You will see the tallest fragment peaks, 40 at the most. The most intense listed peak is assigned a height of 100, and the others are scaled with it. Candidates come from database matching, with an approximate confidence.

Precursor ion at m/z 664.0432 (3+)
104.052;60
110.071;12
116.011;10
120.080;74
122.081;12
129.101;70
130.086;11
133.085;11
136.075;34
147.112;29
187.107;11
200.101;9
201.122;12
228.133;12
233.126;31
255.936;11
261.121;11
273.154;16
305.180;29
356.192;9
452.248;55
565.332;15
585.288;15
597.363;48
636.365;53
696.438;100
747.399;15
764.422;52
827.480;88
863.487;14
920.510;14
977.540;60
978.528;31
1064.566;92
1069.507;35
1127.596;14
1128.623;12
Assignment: KLGAAGVVMVSGGVQAIFGTK
Confidence in the match: secure
Formula: C89H152N24O25S
Monoisotopic mass: 1989.1081 Da
Explained intensity: 79%
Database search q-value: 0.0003
Protein's organism: Vibrio cholerae
Measured neutral mass: 1989.108 Da
Order not fixed by the main ion series: K1-V7, G19-T20
Matched peaks:
* 696.438 = b8
* 1064.566 = y11
* 827.480 = b9
* 120.080 = immonium F
* 129.101 = y1-18
* 104.052 = immonium M
* 977.540 = y10
* 452.248 = y4
* 636.365 = y6
* 764.422 = y7
* 597.363 = b7
* 305.180 = y3
* 147.112 = y1
* 565.332 = y5
* 747.399 = y7-17
* 1127.596 = b13
* 863.487 = y8
* 920.510 = y9
* 228.133 = internal VQ
* 130.086 = y1-17
* 187.107 = internal VS
* 356.192 = internal GVQA
* 200.101 = internal QA

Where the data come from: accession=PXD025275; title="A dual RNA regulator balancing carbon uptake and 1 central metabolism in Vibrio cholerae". Species: Vibrio cholerae O1 biovar El Tor str. N16961. Anti-FLAG co-immunoprecipitation from mid-log LB cultures; SP3 cleanup, reduction, alkylation, trypsin digestion; nanoLC on Acclaim PepMap C18 (50 cm) coupled to Q Exactive Plus; Proteome Discoverer SequestHT search. Conditions of this sample: material: cell lysate immunoprecipitate; genotype: wild type with empty vector control; treatment: anti-FLAG pull-down; medium: LB; time: mid-log phase. The digesting enzyme was trypsin. Instrument: Q Exactive Plus, HCD.